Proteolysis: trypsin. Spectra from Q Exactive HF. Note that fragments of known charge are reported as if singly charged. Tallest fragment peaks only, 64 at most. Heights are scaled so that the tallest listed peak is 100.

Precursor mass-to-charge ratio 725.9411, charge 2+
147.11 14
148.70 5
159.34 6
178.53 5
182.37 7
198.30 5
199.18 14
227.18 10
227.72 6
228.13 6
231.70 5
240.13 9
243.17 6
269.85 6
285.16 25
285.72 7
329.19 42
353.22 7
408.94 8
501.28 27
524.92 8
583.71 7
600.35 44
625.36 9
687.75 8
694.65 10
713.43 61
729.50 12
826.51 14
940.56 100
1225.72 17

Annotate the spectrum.
329.19 is y3 +PGR, 501.28 is y5 +AT, 600.35 is y6 +V, 713.43 is y7 +I, 826.51 is y8 +I, 940.56 is y9 +N, 227.18 is b2 +LL, 625.36 is b6, 199.18 is a2, 228.13 is int LN, 285.16 is int LNG

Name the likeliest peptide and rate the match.
LLNGINIIVATPGR - firm, 99%

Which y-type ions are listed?
y3, y5, y6, y7, y8 and y9.

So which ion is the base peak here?
That peak, m/z 940.56, is y9: the last 9 residues (NIIVATPGR), charge 1+.